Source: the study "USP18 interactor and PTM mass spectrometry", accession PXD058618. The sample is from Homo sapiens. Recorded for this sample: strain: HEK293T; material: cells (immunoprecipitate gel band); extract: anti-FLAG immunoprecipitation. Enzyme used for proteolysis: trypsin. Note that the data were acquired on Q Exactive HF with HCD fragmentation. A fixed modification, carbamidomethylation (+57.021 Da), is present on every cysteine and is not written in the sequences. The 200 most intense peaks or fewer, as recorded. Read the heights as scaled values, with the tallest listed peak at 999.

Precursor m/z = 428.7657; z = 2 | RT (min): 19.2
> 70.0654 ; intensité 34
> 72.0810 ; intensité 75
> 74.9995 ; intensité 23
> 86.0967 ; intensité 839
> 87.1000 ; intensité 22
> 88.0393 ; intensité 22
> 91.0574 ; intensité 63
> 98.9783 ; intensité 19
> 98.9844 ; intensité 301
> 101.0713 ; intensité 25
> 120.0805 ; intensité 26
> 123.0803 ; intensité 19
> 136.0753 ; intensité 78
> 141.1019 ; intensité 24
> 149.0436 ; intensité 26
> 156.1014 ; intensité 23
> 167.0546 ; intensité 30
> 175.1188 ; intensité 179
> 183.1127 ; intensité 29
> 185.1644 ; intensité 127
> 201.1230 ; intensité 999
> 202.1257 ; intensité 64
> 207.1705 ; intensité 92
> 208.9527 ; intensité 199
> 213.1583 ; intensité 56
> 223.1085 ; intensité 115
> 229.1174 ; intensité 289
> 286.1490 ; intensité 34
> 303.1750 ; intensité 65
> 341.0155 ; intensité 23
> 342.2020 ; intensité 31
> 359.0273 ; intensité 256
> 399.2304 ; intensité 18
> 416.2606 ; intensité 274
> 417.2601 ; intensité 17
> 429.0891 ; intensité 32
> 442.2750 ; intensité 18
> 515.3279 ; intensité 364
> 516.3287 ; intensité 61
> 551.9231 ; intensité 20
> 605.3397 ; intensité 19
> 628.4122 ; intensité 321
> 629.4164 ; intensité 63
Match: DIIVLQR - 95%
Modifications: none | Chemical formula: C38H69N11O11 | Calculated mass: 855.5178 Da | Error: -1.1 ppm | Share of listed intensity explained: 73% | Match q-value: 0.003 | Protein match: Nitric oxide synthase-interacting protein (NOSIP, Q9Y314) | Residues: 272-278 | Species: Homo sapiens | Precursor neutral mass: 855.517 Da | Residues the ladder does not order: D1-I2
Peak assignments: 72.0810 (imm V), 86.0967 (imm L/I), 87.1000 (imm L/I isotope), 88.0393 (a1+), 101.0713 (imm Q), 175.1188 (y1+), 185.1644 (internal IV-CO), 201.1230 (a2+), 202.1257 (a2+ isotope), 213.1583 (internal IV), 229.1174 (b2+), 286.1490 (y2-NH3+), 303.1750 (y2+), 342.2020 (b3+), 399.2304 (y3-NH3+), 416.2606 (y3+), 417.2601 (y3+ isotope), 515.3279 (y4+), 516.3287 (y4+ isotope), 628.4122 (y5+), 629.4164 (y5+ isotope)